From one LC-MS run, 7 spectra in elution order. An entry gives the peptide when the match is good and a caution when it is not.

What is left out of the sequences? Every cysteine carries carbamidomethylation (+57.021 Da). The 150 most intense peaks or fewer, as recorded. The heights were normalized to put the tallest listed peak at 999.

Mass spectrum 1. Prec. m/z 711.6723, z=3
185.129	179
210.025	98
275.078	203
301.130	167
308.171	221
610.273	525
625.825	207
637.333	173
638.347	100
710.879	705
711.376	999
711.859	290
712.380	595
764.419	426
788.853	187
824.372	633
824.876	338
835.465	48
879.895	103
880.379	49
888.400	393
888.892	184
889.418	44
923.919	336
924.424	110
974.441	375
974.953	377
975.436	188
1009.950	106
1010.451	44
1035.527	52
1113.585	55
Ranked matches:
#1 IATAQAELDQRQDSSDNNR selected as M+1 (90%)
Mods: none | Intensity explained: 37%
Matched peaks:
185.129: b2+
610.273: y10++
788.853: y13++
824.372: y14++
824.876: y14++ isotope
879.895: y15-NH3++
888.400: y15++
923.919: y16++
924.424: y16++ isotope
974.441: y17++

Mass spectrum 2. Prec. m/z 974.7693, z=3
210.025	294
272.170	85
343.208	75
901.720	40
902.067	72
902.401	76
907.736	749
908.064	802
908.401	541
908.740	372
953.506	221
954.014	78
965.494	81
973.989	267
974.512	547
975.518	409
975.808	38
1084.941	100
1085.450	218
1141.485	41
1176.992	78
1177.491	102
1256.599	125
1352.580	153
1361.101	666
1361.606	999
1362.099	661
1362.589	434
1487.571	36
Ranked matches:
#1 AQPTAVALHTQEADDFDEDEQHEAPR selected as M+2 (55%)
Matched peaks:
272.170: y2+
343.208: y3+
907.736: y24+++
908.064: y24+++ isotope
908.401: y24+++ 2nd isotope
908.740: y24+++ 3rd isotope
1084.941: y18++
1085.450: y18++ isotope
1141.485: y19++
1176.992: y20++
1177.491: y20++ isotope
1352.580: y24-NH3++
1361.101: y24++
1361.606: y24++ isotope
1362.099: y24++ 2nd isotope
1487.571: y12+

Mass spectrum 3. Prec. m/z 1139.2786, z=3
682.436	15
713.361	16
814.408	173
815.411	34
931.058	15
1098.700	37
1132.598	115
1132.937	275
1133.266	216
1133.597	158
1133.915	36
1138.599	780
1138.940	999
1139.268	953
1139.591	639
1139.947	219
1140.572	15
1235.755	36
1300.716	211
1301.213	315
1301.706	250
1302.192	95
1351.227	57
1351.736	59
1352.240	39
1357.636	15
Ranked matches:
#1 VYLEAHTPLDDQGNPSVVDKHTAVINALLKR selected as M+2 (60%)
Matched peaks:
682.436: y12++
713.361: b6+
814.408: b7+
815.411: b7+ isotope
931.058: y17++
1098.700: y10+
1132.598: precursor-H2O+++
1132.937: precursor-NH3+++
1133.266: precursor-NH3+++ isotope
1133.597: precursor-NH3+++ 2nd isotope
1235.755: y11+
1300.716: y24++
1301.213: y24++ isotope
1301.706: y24++ 2nd isotope
1351.227: y25++
1351.736: y25++ isotope
1352.240: y25++ 2nd isotope

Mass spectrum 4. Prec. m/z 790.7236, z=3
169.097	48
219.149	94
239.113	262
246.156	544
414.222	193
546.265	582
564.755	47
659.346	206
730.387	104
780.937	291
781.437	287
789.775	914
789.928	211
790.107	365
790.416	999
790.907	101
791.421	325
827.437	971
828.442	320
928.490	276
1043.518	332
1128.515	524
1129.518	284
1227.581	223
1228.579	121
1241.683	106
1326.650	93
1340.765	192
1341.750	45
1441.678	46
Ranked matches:
#1 VFEAMGHGALDVVDTPALGAGDAR selected as M+1 (90%)
Mods: none | Intensity explained: 55%
Matched peaks:
169.097: internal PA
219.149: a2+
246.156: y2+
414.222: y9++
546.265: y6+
564.755: b11++
659.346: y7+
730.387: y8+
827.437: y9+
828.442: y9+ isotope
928.490: y10+
1043.518: y11+
1128.515: b11+
1129.518: b11+ isotope
1227.581: b12+
1228.579: b12+ isotope
1326.650: b13+
1441.678: b14+

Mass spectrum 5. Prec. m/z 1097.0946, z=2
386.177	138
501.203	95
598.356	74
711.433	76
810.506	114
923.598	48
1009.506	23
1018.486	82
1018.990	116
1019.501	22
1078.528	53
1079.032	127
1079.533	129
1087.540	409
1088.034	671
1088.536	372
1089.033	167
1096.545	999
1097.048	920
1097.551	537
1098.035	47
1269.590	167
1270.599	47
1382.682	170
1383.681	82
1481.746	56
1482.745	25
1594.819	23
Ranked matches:
#1 AGVKEILVISQDTSAYGVDVK selected as M+1 (45%)
#2 AGVKELLVISQDTSAYGVDVK selected as M+1 (15%)
Matched peaks for the first candidate:
598.356: b6+
711.433: b7+
810.506: b8+
923.598: b9+
1269.590: y12+
1270.599: y12+ isotope
1382.682: y13+
1383.681: y13+ isotope
1481.746: y14+
1482.745: y14+ isotope
1594.819: y15+

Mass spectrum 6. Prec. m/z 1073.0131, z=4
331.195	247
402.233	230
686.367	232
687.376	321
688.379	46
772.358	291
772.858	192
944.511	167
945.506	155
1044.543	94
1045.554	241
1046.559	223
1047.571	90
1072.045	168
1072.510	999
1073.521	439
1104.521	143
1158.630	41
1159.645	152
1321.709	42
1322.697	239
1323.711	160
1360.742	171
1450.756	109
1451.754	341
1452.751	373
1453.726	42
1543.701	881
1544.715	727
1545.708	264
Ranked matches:
#1 KSEQTVESNTPQLALFNEPESQWVPTADDADEEVVAPSK selected as M+3 (55%)
Matched peaks:
331.195: y3+
402.233: y4+
772.358: y15++
772.858: y15++ isotope
1104.521: b10+
1543.701: y15+
1544.715: y15+ isotope
1545.708: y15+ 2nd isotope

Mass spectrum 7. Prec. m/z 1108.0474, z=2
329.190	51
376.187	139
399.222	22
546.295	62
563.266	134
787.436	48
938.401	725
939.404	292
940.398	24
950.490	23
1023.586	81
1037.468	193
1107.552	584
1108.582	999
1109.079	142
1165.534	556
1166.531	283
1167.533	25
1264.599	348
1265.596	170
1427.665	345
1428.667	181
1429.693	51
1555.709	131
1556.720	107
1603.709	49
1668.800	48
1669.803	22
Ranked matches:
#1 FLDVALQYVGAVPYDECVR selected as M+1 (99%)
Mods: only the fixed ones | Intensity explained: 76%
Matched peaks:
376.187: b3+
399.222: internal LDVA
546.295: b5+
563.266: y4+
787.436: b7+
938.401: y7+
939.404: y7+ isotope
950.490: b8+
1037.468: y8+
1107.552: precursor++
1165.534: y10+
1166.531: y10+ isotope
1167.533: y10+ 2nd isotope
1264.599: y11+
1265.596: y11+ isotope
1427.665: y12+
1428.667: y12+ isotope
1555.709: y13+
1556.720: y13+ isotope
1668.800: y14+
1669.803: y14+ isotope

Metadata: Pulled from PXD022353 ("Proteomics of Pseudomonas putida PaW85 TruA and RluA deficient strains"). The sample was taken from Pseudomonas putida KT2440. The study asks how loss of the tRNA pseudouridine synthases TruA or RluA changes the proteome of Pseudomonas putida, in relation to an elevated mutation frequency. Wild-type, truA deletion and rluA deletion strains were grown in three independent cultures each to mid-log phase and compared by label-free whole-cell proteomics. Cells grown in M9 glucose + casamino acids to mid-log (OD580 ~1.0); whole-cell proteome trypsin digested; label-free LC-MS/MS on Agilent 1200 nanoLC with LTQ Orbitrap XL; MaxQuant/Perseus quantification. Sample details: strain: PaW85 (KT2440 isogenic); material: whole cells; genotype: rluA deletion; medium: M9 glucose + casamino acids; time: mid-log phase. Protease used: trypsin. The measurements were made on LTQ Orbitrap XL.